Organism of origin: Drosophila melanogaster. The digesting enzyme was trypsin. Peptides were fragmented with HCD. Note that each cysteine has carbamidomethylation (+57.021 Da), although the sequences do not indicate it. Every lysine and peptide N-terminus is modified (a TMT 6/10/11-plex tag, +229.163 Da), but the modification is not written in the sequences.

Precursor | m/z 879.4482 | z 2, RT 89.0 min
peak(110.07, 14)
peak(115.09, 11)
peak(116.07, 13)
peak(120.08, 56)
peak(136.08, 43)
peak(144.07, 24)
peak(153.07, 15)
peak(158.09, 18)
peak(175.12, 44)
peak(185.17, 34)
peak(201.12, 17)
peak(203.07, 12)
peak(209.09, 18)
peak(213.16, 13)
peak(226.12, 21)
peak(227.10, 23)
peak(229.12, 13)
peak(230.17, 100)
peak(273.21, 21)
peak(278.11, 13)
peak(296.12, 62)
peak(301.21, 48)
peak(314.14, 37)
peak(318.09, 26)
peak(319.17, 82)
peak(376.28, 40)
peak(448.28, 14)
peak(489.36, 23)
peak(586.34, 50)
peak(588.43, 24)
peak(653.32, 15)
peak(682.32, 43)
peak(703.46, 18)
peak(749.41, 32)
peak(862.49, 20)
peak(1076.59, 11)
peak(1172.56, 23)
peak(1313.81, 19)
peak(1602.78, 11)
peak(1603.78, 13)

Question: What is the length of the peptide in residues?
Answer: Its length is 14 residues.

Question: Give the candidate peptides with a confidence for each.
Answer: ALGDYIVDTFDGSR, very strong, 99%

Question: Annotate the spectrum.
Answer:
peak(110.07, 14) unassigned
peak(115.09, 11) unassigned
peak(116.07, 13) unassigned
peak(120.08, 56) immonium F
peak(136.08, 43) immonium Y
peak(144.07, 24) unassigned
peak(153.07, 15) unassigned
peak(158.09, 18) y1-NH3
peak(175.12, 44) y1
peak(185.17, 34) internal IV-CO
peak(201.12, 17) unassigned
peak(203.07, 12) unassigned
peak(209.09, 18) unassigned
peak(213.16, 13) internal IV
peak(226.12, 21) unassigned
peak(227.10, 23) unassigned
peak(229.12, 13) unassigned
peak(230.17, 100) cleaved tag
peak(273.21, 21) a1
peak(278.11, 13) unassigned
peak(296.12, 62) unassigned
peak(301.21, 48) b1
peak(314.14, 37) unassigned
peak(318.09, 26) unassigned
peak(319.17, 82) y3
peak(376.28, 40) unassigned
peak(448.28, 14) unassigned
peak(489.36, 23) unassigned
peak(586.34, 50) b4
peak(588.43, 24) unassigned
peak(653.32, 15) unassigned
peak(682.32, 43) y6
peak(703.46, 18) unassigned
peak(749.41, 32) b5
peak(862.49, 20) b6
peak(1076.59, 11) b8
peak(1172.56, 23) y10
peak(1313.81, 19) unassigned
peak(1602.78, 11) unassigned
peak(1603.78, 13) unassigned

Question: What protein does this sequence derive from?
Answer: Uroporphyrinogen-III synthase (Uros1, Q9W3B3), residues 120 to 133; it is shared, with other genes numbering 1.

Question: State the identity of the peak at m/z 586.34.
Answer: The ion at m/z 586.34 is b4, corresponding to the first 4 residues (ALGD), charge 1+.

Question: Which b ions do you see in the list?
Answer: b1, b4, b5, b6 and b8.

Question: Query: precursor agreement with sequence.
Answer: Compared with the calculated m/z (879.4490), the error amounts to -0.9 ppm.